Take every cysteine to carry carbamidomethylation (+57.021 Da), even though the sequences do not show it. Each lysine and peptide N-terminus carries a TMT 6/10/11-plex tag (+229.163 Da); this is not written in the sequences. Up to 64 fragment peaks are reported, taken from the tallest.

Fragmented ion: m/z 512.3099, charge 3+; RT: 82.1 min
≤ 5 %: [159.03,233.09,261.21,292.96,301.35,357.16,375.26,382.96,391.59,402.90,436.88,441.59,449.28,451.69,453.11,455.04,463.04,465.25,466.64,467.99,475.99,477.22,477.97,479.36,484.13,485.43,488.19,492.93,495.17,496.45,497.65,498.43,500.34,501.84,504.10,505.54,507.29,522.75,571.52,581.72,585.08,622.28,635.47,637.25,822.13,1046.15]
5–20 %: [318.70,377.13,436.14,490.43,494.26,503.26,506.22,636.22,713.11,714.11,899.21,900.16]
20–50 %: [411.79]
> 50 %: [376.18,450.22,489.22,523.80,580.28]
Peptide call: LNAGQWFLK (near certain)
Mods: only the fixed ones
Formula: C68[13C]8H117N15[15N]2O16
Matched intensity: 83%
Protein match: Glycerophosphodiester phosphodiesterase domain-containing protein 5 (Gdpd5, Q640M6)
Location: 308-316
Protein's organism: Mus musculus
Order not fixed by the main ion series: L1-Q5
Ion assignments: 159.03 is imm W, 318.70 is y3 2+, 357.16 is b5 2+, 376.18 is y1, 377.13 is y1 iso1, 411.79 is y4 2+, 450.22 is b6 2+, 489.22 is y2, 500.34 is a3, 506.22 is prec-H2O 3+, 523.80 is b7 2+, 580.28 is b8 2+, 636.22 is y3, 637.25 is y3 iso1, 713.11 is b5, 714.11 is b5 iso1, 899.21 is b6, 900.16 is b6 iso1

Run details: Source species: Mus musculus. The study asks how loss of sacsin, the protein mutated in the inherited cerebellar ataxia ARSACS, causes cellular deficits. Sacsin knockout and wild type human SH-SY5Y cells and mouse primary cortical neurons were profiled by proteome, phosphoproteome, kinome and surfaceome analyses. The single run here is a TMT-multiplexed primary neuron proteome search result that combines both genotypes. Proteolysis: trypsin. MS/MS fragmentation: CID. The fragment scans are low resolution (about ±0.5 m/z).